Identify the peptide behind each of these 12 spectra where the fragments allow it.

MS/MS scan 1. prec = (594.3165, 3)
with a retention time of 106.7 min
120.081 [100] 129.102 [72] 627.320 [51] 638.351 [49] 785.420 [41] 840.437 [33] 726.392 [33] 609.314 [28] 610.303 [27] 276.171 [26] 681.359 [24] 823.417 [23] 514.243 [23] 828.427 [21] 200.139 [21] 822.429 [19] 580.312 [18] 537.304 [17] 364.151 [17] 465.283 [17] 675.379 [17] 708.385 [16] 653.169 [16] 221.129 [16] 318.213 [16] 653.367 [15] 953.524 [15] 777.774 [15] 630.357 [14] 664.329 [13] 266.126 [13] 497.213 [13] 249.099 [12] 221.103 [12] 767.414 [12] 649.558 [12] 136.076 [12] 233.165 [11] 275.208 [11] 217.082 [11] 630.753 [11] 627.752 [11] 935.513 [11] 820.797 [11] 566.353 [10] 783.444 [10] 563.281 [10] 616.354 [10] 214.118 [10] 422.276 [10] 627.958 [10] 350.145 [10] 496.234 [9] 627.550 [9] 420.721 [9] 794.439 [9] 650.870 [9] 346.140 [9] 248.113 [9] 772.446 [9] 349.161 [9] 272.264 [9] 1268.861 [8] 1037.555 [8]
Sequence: QHTFLVNLFTDFK(+43.01)K 90%
PTMs: carbamylation on K13 | Mass error: -1.8 ppm | Protein match: Eukaryotic translation initiation factor 3 subunit B (LOC113494682, A0A7E5VL21) | Protein positions: 135-148
Labelled peaks:
120.081 [100](imm F) 129.102 [72](y1-H2O) 627.320 [51](b5) 638.351 [49](?) 785.420 [41](?) 840.437 [33](b7) 726.392 [33](b6) 609.314 [28](b5-H2O) 610.303 [27](b5-NH3) 276.171 [26](?) 681.359 [24](y5) 823.417 [23](b7-NH3) 514.243 [23](b4) 828.427 [21](y6) 200.139 [21](?) 822.429 [19](b7-H2O) 580.312 [18](y4) 537.304 [17](?) 364.151 [17](int(FTD)) 465.283 [17](y3) 675.379 [17](?) 708.385 [16](b6-H2O) 653.169 [16](?) 221.129 [16](?) 318.213 [16](y2) 653.367 [15](?) 953.524 [15](b8) 777.774 [15](?) 630.357 [14](?) 664.329 [13](y5-NH3) 266.126 [13](b2) 497.213 [13](b4-NH3) 249.099 [12](b2-NH3) 221.103 [12](?) 767.414 [12](?) 649.558 [12](?) 136.076 [12](?) 233.165 [11](?) 275.208 [11](?) 217.082 [11](int(TD)) 630.753 [11](?) 627.752 [11](?) 935.513 [11](b8-H2O) 820.797 [11](?) 566.353 [10](?) 783.444 [10](?) 563.281 [10](y4-NH3) 616.354 [10](?) 214.118 [10](int(VN)) 422.276 [10](?) 627.958 [10](?) 350.145 [10](b3-NH3) 496.234 [9](b4-H2O) 627.550 [9](?) 420.721 [9](b7^2) 794.439 [9](?) 650.870 [9](?) 346.140 [9](int(FTD-H2O)) 248.113 [9](b2-H2O) 772.446 [9](?) 349.161 [9](b3-H2O) 272.264 [9](?) 1268.861 [8](?) 1037.555 [8](y8-H2O)

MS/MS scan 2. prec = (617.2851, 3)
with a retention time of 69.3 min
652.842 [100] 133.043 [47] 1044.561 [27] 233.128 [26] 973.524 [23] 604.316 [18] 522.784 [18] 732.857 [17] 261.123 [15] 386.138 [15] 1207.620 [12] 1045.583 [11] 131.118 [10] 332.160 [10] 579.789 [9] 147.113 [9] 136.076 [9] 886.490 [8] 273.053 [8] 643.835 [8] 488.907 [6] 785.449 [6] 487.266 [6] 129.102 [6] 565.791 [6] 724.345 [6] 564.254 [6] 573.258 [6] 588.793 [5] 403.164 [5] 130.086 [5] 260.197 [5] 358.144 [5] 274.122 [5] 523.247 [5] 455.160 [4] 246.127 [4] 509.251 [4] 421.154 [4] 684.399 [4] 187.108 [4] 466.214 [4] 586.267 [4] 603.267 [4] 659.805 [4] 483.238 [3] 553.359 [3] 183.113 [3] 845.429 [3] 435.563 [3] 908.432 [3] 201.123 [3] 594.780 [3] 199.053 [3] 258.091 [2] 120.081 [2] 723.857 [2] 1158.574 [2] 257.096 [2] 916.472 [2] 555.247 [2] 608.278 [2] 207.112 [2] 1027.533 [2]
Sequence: C(+39.99)ELC(+57.02)PYASTTMRHLK 75%
Labelled peaks:
652.842 [100](y11^2) 133.043 [47](imm C(cam)) 1044.561 [27](y9) 233.128 [26](int(PY-CO)) 973.524 [23](y8) 604.316 [18](y10^2) 522.784 [18](y9^2) 732.857 [17](y12^2) 261.123 [15](int(PY)) 386.138 [15](b3) 1207.620 [12](y10) 1045.583 [11](?) 131.118 [10](?) 332.160 [10](int(PYA)) 579.789 [9](?) 147.113 [9](y1) 136.076 [9](imm Y) 886.490 [8](y7) 273.053 [8](b2) 643.835 [8](y11-H2O^2) 488.907 [6](y12^3) 785.449 [6](y6) 487.266 [6](y8^2) 129.102 [6](y1-H2O) 565.791 [6](?) 724.345 [6](y12-NH3^2) 564.254 [6](?) 573.258 [6](?) 588.793 [5](?) 403.164 [5](int(ELC(+57.02))) 130.086 [5](y1-NH3) 260.197 [5](y2) 358.144 [5](a3) 274.122 [5](int(LC(+57.02))) 523.247 [5](?) 455.160 [4](?) 246.127 [4](int(LC(+57.02)-CO)) 509.251 [4](?) 421.154 [4](int(C(+57.02)PY)) 684.399 [4](y5) 187.108 [4](?) 466.214 [4](?) 586.267 [4](?) 603.267 [4](?) 659.805 [4](?) 483.238 [3](?) 553.359 [3](y4) 183.113 [3](?) 845.429 [3](?) 435.563 [3](?) 908.432 [3](?) 201.123 [3](?) 594.780 [3](?) 199.053 [3](?) 258.091 [2](int(C(+57.02)P)) 120.081 [2](?) 723.857 [2](y12-H2O^2) 1158.574 [2](?) 257.096 [2](?) 916.472 [2](?) 555.247 [2](?) 608.278 [2](?) 207.112 [2](?) 1027.533 [2](y9-NH3)

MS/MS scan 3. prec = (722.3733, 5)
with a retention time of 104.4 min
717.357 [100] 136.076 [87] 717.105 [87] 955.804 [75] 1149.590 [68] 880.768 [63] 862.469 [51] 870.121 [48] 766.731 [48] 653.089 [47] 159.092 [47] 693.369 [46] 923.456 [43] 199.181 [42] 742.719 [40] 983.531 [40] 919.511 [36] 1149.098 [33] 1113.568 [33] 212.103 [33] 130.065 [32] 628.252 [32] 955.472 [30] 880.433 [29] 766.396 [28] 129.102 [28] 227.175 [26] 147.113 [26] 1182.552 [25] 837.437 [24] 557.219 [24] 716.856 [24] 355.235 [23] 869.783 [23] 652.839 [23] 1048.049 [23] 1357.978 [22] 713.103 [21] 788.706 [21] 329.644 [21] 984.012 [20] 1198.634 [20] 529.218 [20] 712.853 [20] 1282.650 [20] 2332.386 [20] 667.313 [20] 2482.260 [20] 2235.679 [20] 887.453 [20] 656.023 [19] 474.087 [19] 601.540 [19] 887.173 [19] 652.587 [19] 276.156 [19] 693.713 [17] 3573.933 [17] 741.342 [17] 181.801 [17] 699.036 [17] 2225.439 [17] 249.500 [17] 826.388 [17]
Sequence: ILQMYYTSPNVAMEELEEHRLETWRQVLK at M+1 85%
PTMs: none | Protein match: Uncharacterized protein LOC113496173 isoform X1 (LOC113496173, A0A7E5VRZ5) | Protein positions: 673-701
Labelled peaks:
717.357 [100](?) 136.076 [87](imm Y) 717.105 [87](?) 955.804 [75](?) 1149.590 [68](y18^2 iso1) 880.768 [63](?) 862.469 [51](y13^2) 870.121 [48](y21^3 iso1) 766.731 [48](y18^3 iso1) 653.089 [47](?) 159.092 [47](imm W) 693.369 [46](?) 923.456 [43](?) 199.181 [42](a2) 742.719 [40](y17^3) 983.531 [40](y15^2) 919.511 [36](?) 1149.098 [33](y18^2) 1113.568 [33](y17^2) 212.103 [33](?) 130.065 [32](?) 628.252 [32](?) 955.472 [30](?) 880.433 [29](?) 766.396 [28](y18^3) 129.102 [28](y1-H2O) 227.175 [26](b2) 147.113 [26](y1) 1182.552 [25](?) 837.437 [24](y20^3) 557.219 [24](?) 716.856 [24](?) 355.235 [23](b3) 869.783 [23](y21^3) 652.839 [23](?) 1048.049 [23](y16^2) 1357.978 [22](?) 713.103 [21](?) 788.706 [21](?) 329.644 [21](?) 984.012 [20](?) 1198.634 [20](y19^2) 529.218 [20](?) 712.853 [20](?) 1282.650 [20](?) 2332.386 [20](?) 667.313 [20](?) 2482.260 [20](?) 2235.679 [20](?) 887.453 [20](?) 656.023 [19](y15^3) 474.087 [19](?) 601.540 [19](?) 887.173 [19](?) 652.587 [19](?) 276.156 [19](?) 693.713 [17](?) 3573.933 [17](?) 741.342 [17](?) 181.801 [17](?) 699.036 [17](y16^3) 2225.439 [17](?) 249.500 [17](?) 826.388 [17](?)

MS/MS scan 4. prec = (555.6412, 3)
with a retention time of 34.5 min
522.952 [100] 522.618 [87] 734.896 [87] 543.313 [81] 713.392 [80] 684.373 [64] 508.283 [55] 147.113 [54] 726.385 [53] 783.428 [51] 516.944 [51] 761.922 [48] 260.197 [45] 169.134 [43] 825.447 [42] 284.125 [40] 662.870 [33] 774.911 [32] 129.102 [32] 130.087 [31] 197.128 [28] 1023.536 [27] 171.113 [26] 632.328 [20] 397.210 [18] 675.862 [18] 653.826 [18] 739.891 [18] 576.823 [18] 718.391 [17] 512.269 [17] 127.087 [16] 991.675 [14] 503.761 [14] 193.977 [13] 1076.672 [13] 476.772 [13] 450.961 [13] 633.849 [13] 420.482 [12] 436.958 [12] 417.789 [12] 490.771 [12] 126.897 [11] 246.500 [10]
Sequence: VPTTNRK(+43.01)PGQPGEIK 85%
PTMs: carbamylation on K7 | Mass error: +0.7 ppm | Protein match: Zinc finger protein Xfin-like (LOC113504581, A0A7E5WRG6) | Protein positions: 975-989
Labelled peaks:
522.952 [100](y14^3 iso1) 522.618 [87](y14^3) 734.896 [87](y13^2) 543.313 [81](y5) 713.392 [80](?) 684.373 [64](y12^2) 508.283 [55](?) 147.113 [54](y1) 726.385 [53](y13-NH3^2) 783.428 [51](y14^2) 516.944 [51](?) 761.922 [48](?) 260.197 [45](y2) 169.134 [43](a2) 825.447 [42](y8) 284.125 [40](int(PGE)) 662.870 [33](?) 774.911 [32](y14-NH3^2) 129.102 [32](y1-H2O) 130.087 [31](y1-NH3) 197.128 [28](b2) 1023.536 [27](?) 171.113 [26](?) 632.328 [20](?) 397.210 [18](int(PGEI)) 675.862 [18](y12-NH3^2) 653.826 [18](?) 739.891 [18](?) 576.823 [18](y10^2) 718.391 [17](?) 512.269 [17](?) 127.087 [16](?) 991.675 [14](?) 503.761 [14](?) 193.977 [13](?) 1076.672 [13](?) 476.772 [13](?) 450.961 [13](?) 633.849 [13](y11^2) 420.482 [12](?) 436.958 [12](?) 417.789 [12](?) 490.771 [12](?) 126.897 [11](?) 246.500 [10](?)

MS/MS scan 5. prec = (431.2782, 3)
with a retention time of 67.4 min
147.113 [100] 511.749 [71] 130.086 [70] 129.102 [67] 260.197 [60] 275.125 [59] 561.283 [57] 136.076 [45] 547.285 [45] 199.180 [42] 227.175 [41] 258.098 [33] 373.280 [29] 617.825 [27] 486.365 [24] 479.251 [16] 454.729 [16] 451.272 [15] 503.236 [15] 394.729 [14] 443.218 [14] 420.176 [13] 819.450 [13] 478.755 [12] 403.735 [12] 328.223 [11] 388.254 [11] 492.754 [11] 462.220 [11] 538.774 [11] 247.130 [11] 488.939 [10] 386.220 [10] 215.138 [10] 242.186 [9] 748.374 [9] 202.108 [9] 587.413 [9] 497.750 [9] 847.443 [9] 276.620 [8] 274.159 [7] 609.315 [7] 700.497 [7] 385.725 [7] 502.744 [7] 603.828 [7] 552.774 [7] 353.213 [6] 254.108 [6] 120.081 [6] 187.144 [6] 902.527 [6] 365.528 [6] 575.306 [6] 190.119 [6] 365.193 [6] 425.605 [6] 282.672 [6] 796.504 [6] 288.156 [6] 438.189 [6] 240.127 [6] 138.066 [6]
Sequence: (+43.01)-VLPKPNNILLK 80%
Labelled peaks:
147.113 [100](y1) 511.749 [71](?) 130.086 [70](y1-NH3) 129.102 [67](y1-H2O) 260.197 [60](y2) 275.125 [59](?) 561.283 [57](?) 136.076 [45](?) 547.285 [45](?) 199.180 [42](?) 227.175 [41](?) 258.098 [33](?) 373.280 [29](y3) 617.825 [27](?) 486.365 [24](y4) 479.251 [16](?) 454.729 [16](?) 451.272 [15](?) 503.236 [15](?) 394.729 [14](?) 443.218 [14](?) 420.176 [13](?) 819.450 [13](?) 478.755 [12](?) 403.735 [12](?) 328.223 [11](?) 388.254 [11](?) 492.754 [11](?) 462.220 [11](?) 538.774 [11](?) 247.130 [11](?) 488.939 [10](?) 386.220 [10](?) 215.138 [10](?) 242.186 [9](y2-H2O) 748.374 [9](?) 202.108 [9](?) 587.413 [9](?) 497.750 [9](?) 847.443 [9](?) 276.620 [8](?) 274.159 [7](?) 609.315 [7](?) 700.497 [7](?) 385.725 [7](?) 502.744 [7](?) 603.828 [7](?) 552.774 [7](?) 353.213 [6](?) 254.108 [6](?) 120.081 [6](?) 187.144 [6](y3^2) 902.527 [6](?) 365.528 [6](?) 575.306 [6](?) 190.119 [6](?) 365.193 [6](?) 425.605 [6](?) 282.672 [6](?) 796.504 [6](?) 288.156 [6](?) 438.189 [6](?) 240.127 [6](?) 138.066 [6](?)

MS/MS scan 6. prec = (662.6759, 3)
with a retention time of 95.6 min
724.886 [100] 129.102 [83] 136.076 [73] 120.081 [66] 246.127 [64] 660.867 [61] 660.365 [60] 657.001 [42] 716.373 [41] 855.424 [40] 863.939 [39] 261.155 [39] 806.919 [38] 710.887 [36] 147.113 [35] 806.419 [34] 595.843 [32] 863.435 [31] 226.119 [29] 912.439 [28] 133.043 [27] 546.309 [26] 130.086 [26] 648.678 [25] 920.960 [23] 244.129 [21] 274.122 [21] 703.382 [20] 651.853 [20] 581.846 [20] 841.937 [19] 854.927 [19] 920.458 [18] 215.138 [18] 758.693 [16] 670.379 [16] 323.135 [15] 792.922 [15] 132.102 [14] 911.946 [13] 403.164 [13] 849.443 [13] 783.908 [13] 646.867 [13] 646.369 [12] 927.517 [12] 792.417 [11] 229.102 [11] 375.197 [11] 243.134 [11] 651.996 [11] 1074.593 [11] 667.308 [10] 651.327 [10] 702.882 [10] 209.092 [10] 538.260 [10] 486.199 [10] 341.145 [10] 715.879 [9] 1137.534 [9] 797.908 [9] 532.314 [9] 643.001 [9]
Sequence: not identified

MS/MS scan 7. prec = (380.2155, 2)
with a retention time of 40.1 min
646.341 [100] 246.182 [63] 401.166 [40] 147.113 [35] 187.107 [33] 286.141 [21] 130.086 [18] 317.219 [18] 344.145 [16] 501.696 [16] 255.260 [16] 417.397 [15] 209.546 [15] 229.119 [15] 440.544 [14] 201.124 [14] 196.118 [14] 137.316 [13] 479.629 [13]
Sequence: DDLVAVK 65%
Labelled peaks:
646.341 [100](?) 246.182 [63](y2) 401.166 [40](?) 147.113 [35](y1) 187.107 [33](?) 286.141 [21](?) 130.086 [18](y1-NH3) 317.219 [18](y3) 344.145 [16](b3) 501.696 [16](?) 255.260 [16](?) 417.397 [15](?) 209.546 [15](?) 229.119 [15](?) 440.544 [14](?) 201.124 [14](?) 196.118 [14](?) 137.316 [13](?) 479.629 [13](?)

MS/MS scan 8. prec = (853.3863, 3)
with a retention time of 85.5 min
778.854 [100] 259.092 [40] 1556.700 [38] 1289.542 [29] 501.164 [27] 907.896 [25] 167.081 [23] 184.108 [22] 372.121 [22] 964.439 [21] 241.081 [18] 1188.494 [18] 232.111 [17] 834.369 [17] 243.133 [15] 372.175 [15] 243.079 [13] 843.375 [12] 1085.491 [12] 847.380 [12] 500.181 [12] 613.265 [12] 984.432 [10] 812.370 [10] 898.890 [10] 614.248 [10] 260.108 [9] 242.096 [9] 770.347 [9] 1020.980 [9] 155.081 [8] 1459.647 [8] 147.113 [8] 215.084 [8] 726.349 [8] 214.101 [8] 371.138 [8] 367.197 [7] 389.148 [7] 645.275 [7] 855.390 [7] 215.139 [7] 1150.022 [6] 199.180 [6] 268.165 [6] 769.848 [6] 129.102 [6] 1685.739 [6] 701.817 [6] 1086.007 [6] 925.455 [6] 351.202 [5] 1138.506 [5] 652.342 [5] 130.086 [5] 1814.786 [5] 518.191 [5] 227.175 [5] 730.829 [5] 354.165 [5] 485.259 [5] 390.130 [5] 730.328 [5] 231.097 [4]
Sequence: EEEC(+57.02)PKEVANVDPPDDETERAK at M+1 40%
Labelled peaks:
778.854 [100](y14^2) 259.092 [40](b2) 1556.700 [38](y14) 1289.542 [29](?) 501.164 [27](?) 907.896 [25](?) 167.081 [23](?) 184.108 [22](?) 372.121 [22](?) 964.439 [21](?) 241.081 [18](b2-H2O) 1188.494 [18](?) 232.111 [17](?) 834.369 [17](?) 243.133 [15](?) 372.175 [15](?) 243.079 [13](?) 843.375 [12](?) 1085.491 [12](y19^2) 847.380 [12](precursor-NH3^3) 500.181 [12](?) 613.265 [12](?) 984.432 [10](?) 812.370 [10](?) 898.890 [10](?) 614.248 [10](?) 260.108 [9](?) 242.096 [9](?) 770.347 [9](y14-NH3^2) 1020.980 [9](?) 155.081 [8](?) 1459.647 [8](?) 147.113 [8](y1) 215.084 [8](?) 726.349 [8](?) 214.101 [8](?) 371.138 [8](?) 367.197 [7](y6^2) 389.148 [7](?) 645.275 [7](?) 855.390 [7](?) 215.139 [7](?) 1150.022 [6](y20^2) 199.180 [6](?) 268.165 [6](?) 769.848 [6](y14-H2O^2) 129.102 [6](y1-H2O) 1685.739 [6](?) 701.817 [6](?) 1086.007 [6](?) 925.455 [6](?) 351.202 [5](?) 1138.506 [5](?) 652.342 [5](?) 130.086 [5](y1-NH3) 1814.786 [5](?) 518.191 [5](?) 227.175 [5](?) 730.829 [5](?) 354.165 [5](?) 485.259 [5](?) 390.130 [5](?) 730.328 [5](?) 231.097 [4](a2)

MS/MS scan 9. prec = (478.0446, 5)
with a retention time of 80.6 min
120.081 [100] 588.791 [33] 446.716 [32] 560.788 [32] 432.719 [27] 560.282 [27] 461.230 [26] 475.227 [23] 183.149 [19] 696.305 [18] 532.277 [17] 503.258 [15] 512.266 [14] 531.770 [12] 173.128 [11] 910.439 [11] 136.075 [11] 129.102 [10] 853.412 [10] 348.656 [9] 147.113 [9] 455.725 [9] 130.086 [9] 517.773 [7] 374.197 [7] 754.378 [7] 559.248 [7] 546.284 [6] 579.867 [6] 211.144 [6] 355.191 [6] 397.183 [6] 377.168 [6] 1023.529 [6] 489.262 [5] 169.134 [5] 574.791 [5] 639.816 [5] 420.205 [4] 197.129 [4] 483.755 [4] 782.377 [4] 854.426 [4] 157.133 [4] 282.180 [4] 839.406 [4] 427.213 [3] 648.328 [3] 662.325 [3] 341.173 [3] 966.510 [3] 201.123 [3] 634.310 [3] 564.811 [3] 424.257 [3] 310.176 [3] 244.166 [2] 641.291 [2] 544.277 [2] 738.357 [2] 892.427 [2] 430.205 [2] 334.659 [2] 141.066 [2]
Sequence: RGSEEHPVINFPLATH(+57.02)FSYK 75%
Labelled peaks:
120.081 [100](imm F) 588.791 [33](?) 446.716 [32](b8^2) 560.788 [32](y9^2) 432.719 [27](?) 560.282 [27](b10^2) 461.230 [26](y11^3) 475.227 [23](?) 183.149 [19](int(PL-CO)) 696.305 [18](b6) 532.277 [17](?) 503.258 [15](b9^2) 512.266 [14](y8^2) 531.770 [12](?) 173.128 [11](?) 910.439 [11](y7) 136.075 [11](imm Y) 129.102 [10](y1-H2O) 853.412 [10](?) 348.656 [9](b6^2) 147.113 [9](y1) 455.725 [9](y7^2) 130.086 [9](y1-NH3) 517.773 [7](?) 374.197 [7](y9^3) 754.378 [7](?) 559.248 [7](b5) 546.284 [6](?) 579.867 [6](?) 211.144 [6](int(PL)) 355.191 [6](?) 397.183 [6](b7^2) 377.168 [6](?) 1023.529 [6](y8) 489.262 [5](?) 169.134 [5](int(PV-CO)) 574.791 [5](?) 639.816 [5](?) 420.205 [4](y6^2) 197.129 [4](int(PV)) 483.755 [4](?) 782.377 [4](?) 854.426 [4](?) 157.133 [4](?) 282.180 [4](int(PLA)) 839.406 [4](y6) 427.213 [3](?) 648.328 [3](?) 662.325 [3](?) 341.173 [3](?) 966.510 [3](?) 201.123 [3](?) 634.310 [3](?) 564.811 [3](?) 424.257 [3](int(PVIN)) 310.176 [3](y2) 244.166 [2](?) 641.291 [2](?) 544.277 [2](y4) 738.357 [2](y5) 892.427 [2](b8) 430.205 [2](b4) 334.659 [2](?) 141.066 [2](?)

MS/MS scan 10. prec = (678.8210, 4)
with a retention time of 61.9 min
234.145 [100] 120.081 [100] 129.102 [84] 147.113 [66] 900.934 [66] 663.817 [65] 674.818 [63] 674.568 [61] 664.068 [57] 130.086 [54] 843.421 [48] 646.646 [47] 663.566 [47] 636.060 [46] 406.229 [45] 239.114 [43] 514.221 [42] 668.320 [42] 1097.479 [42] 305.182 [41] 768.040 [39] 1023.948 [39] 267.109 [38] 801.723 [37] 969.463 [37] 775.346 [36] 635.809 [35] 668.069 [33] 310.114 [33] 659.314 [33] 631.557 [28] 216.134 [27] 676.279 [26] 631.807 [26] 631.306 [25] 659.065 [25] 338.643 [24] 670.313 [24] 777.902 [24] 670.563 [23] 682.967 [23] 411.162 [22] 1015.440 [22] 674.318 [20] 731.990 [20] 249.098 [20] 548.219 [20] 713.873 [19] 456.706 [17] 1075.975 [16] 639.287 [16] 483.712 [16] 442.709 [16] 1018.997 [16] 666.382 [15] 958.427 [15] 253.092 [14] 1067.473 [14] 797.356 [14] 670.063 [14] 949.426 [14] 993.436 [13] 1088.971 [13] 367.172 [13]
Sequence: (+43.01)-EHTHQVHDMQLSRDGTMFITASK 80%
Labelled peaks:
234.145 [100](y2) 120.081 [100](imm F) 129.102 [84](y1-H2O) 147.113 [66](y1) 900.934 [66](y16^2) 663.817 [65](?) 674.818 [63](precursor-NH3^4 iso1) 674.568 [61](precursor-NH3^4) 664.068 [57](?) 130.086 [54](y1-NH3) 843.421 [48](y15^2) 646.646 [47](y17^3) 663.566 [47](?) 636.060 [46](y22^4 iso1) 406.229 [45](y4) 239.114 [43](int(HT)) 514.221 [42](b8^2) 668.320 [42](?) 1097.479 [42](b18^2) 305.182 [41](y3) 768.040 [39](y20^3) 1023.948 [39](b17^2) 267.109 [38](?) 801.723 [37](y21^3) 969.463 [37](y17^2) 775.346 [36](b6) 635.809 [35](y22^4) 668.069 [33](?) 310.114 [33](b2) 659.314 [33](?) 631.557 [28](?) 216.134 [27](y2-H2O) 676.279 [26](b5) 631.807 [26](?) 631.306 [25](?) 659.065 [25](?) 338.643 [24](b5^2) 670.313 [24](?) 777.902 [24](y14^2) 670.563 [23](?) 682.967 [23](b17^3) 411.162 [22](b3) 1015.440 [22](b17-NH3^2) 674.318 [20](precursor-H2O^4) 731.990 [20](b18^3) 249.098 [20](?) 548.219 [20](b4) 713.873 [19](y13^2) 456.706 [17](b7^2) 1075.975 [16](?) 639.287 [16](b16^3) 483.712 [16](?) 442.709 [16](?) 1018.997 [16](y18^2) 666.382 [15](y6) 958.427 [15](b16^2) 253.092 [14](int(HD)) 1067.473 [14](?) 797.356 [14](?) 670.063 [14](?) 949.426 [14](b16-H2O^2) 993.436 [13](?) 1088.971 [13](b18-NH3^2) 367.172 [13](int(THQ))

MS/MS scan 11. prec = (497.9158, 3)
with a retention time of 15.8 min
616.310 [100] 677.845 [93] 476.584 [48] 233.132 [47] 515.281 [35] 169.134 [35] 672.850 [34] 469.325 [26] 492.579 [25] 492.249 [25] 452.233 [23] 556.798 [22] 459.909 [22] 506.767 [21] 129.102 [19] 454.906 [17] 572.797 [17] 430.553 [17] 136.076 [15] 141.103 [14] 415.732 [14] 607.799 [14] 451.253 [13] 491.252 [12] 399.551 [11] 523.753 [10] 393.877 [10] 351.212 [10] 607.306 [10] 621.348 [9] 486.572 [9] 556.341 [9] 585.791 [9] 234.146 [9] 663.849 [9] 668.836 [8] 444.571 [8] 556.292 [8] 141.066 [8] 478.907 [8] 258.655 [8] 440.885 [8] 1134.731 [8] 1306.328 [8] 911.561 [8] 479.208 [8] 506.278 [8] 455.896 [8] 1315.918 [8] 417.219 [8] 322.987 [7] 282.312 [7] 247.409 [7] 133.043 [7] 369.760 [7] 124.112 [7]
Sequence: M(+15.99)LSDQAE(+57.02)ARRNK 45%
Labelled peaks:
616.310 [100](y10^2) 677.845 [93](?) 476.584 [48](precursor-CH4SO^3) 233.132 [47](a2) 515.281 [35](y8^2) 169.134 [35](?) 672.850 [34](y11^2) 469.325 [26](?) 492.579 [25](precursor-NH3^3 iso1) 492.249 [25](precursor-NH3^3) 452.233 [23](?) 556.798 [22](?) 459.909 [22](?) 506.767 [21](y8-NH3^2) 129.102 [19](y1-H2O) 454.906 [17](?) 572.797 [17](y9^2) 430.553 [17](?) 136.076 [15](?) 141.103 [14](?) 415.732 [14](y6^2) 607.799 [14](y10-NH3^2) 451.253 [13](y7^2) 491.252 [12](?) 399.551 [11](?) 523.753 [10](?) 393.877 [10](?) 351.212 [10](?) 607.306 [10](y10-H2O^2) 621.348 [9](?) 486.572 [9](?) 556.341 [9](y4-NH3) 585.791 [9](?) 234.146 [9](?) 663.849 [9](y11-H2O^2) 668.836 [8](?) 444.571 [8](?) 556.292 [8](?) 141.066 [8](?) 478.907 [8](?) 258.655 [8](?) 440.885 [8](?) 1134.731 [8](?) 1306.328 [8](?) 911.561 [8](?) 479.208 [8](?) 506.278 [8](y8-H2O^2) 455.896 [8](?) 1315.918 [8](?) 417.219 [8](?) 322.987 [7](?) 282.312 [7](?) 247.409 [7](?) 133.043 [7](?) 369.760 [7](?) 124.112 [7](?)

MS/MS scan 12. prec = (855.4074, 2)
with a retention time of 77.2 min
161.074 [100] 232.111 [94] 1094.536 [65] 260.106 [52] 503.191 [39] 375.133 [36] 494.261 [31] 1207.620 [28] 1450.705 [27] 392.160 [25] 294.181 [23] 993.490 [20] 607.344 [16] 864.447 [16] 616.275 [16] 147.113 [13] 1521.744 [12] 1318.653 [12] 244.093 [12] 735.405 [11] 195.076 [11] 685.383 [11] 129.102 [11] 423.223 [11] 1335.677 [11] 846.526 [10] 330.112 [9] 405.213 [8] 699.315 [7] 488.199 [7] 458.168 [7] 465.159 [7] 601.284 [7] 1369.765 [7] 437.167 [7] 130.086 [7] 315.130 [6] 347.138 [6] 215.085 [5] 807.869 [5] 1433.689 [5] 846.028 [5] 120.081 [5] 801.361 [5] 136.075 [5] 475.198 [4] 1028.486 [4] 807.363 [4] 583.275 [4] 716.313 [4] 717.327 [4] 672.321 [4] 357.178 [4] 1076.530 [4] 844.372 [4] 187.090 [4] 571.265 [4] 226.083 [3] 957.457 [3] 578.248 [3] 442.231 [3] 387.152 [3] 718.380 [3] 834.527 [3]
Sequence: (+57.02)-MADQLTEEQIAEFK 85% or M(+57.02)ADQLTEEQIAEFK 5%
PTMs: carbamidomethylation on the N-terminus | Mass error: +1.4 ppm | Protein match: Calmodulin isoform X2 (LOC113505800, A0A7E5WV73) | Protein positions: 1-14
Labelled peaks, assuming the first:
161.074 [100](a1) 232.111 [94](a2) 1094.536 [65](y9) 260.106 [52](b2) 503.191 [39](b4) 375.133 [36](b3) 494.261 [31](y4) 1207.620 [28](y10) 1450.705 [27](y12) 392.160 [25](?) 294.181 [23](y2) 993.490 [20](y8) 607.344 [16](y5) 864.447 [16](y7) 616.275 [16](b5) 147.113 [13](y1) 1521.744 [12](y13) 1318.653 [12](y11-NH3) 244.093 [12](int(DQ)) 735.405 [11](y6) 195.076 [11](?) 685.383 [11](?) 129.102 [11](y1-H2O) 423.223 [11](y3) 1335.677 [11](y11) 846.526 [10](?) 330.112 [9](?) 405.213 [8](y3-H2O) 699.315 [7](b6-H2O) 488.199 [7](int(TEEQ)) 458.168 [7](?) 465.159 [7](?) 601.284 [7](?) 1369.765 [7](?) 437.167 [7](?) 130.086 [7](y1-NH3) 315.130 [6](int(ADQ)) 347.138 [6](a3) 215.085 [5](?) 807.869 [5](?) 1433.689 [5](y12-NH3) 846.028 [5](?) 120.081 [5](imm F) 801.361 [5](?) 136.075 [5](?) 475.198 [4](a4) 1028.486 [4](?) 807.363 [4](?) 583.275 [4](?) 716.313 [4](?) 717.327 [4](b6) 672.321 [4](?) 357.178 [4](int(DQL)) 1076.530 [4](y9-H2O) 844.372 [4](?) 187.090 [4](?) 571.265 [4](?) 226.083 [3](?) 957.457 [3](?) 578.248 [3](?) 442.231 [3](int(EQIA)) 387.152 [3](int(EEQ)) 718.380 [3](y6-NH3) 834.527 [3](?)

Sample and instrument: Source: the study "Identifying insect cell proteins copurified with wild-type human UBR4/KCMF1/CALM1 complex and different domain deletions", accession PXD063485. The sample derives from Trichoplusia ni. The sample: strain: High Five cells; material: purified recombinant human UBR4/KCMF1/CALM1 complex with copurified insect proteins; extract: HisTrap affinity and size-exclusion purification. Proteolysis was carried out with trypsin. Acquired on Orbitrap Exploris 480 with HCD.